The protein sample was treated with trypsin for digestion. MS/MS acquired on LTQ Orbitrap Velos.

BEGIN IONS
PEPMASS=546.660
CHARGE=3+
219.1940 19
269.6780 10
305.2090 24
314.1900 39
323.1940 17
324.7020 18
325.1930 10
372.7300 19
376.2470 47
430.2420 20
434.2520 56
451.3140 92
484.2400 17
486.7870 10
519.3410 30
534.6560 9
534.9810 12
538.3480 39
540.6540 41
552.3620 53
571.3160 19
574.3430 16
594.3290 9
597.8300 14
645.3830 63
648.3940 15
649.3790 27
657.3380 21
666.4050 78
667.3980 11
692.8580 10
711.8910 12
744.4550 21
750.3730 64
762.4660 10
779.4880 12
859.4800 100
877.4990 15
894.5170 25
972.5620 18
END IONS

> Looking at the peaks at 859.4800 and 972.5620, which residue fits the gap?
For a gap of 113.0820, the match is leucine or isoleucine (L/I), with residue mass 113.0841.

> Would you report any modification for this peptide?
Yes. The peptide carries the following: an iTRAQ 8-plex tag on the N-terminus and an iTRAQ 8-plex tag on K10.

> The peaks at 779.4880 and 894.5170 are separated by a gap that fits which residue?
Taking the difference yields 115.0290, in agreement with aspartate (D), residue mass 115.0269.

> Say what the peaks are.
y1 +K(itraq8) at 451.3140, y2 +T at 552.3620, y3 +N at 666.4050, y4 +L at 779.4880, y5 +D at 894.5170, b1 +(itraq8)-A at 376.2470, b3 +PT at 574.3430, b4 +A at 645.3830, b5 +V at 744.4550, b6 +D at 859.4800, b7 +L at 972.5620, y3-H2O at 648.3940, y3-NH3 at 649.3790, y3-H2O(2+) at 324.7020, y3-NH3(2+) at 325.1930, y4-NH3 at 762.4660, p-H2O(3+) at 540.6540, internal PTAVD at 484.2400, tag ion at 305.2090

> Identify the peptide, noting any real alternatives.
(itraq8)-APTAVDLNTK(itraq8)
Estimated confidence: 99%

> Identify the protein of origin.
SET domain-containing protein (PHATRDRAFT_42590, B7FNU8), residues 489 to 498.

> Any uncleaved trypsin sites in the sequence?
No.

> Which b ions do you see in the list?
b1, b3, b4, b5, b6 and b7.

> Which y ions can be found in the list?
y1, y2, y3, y4 and y5.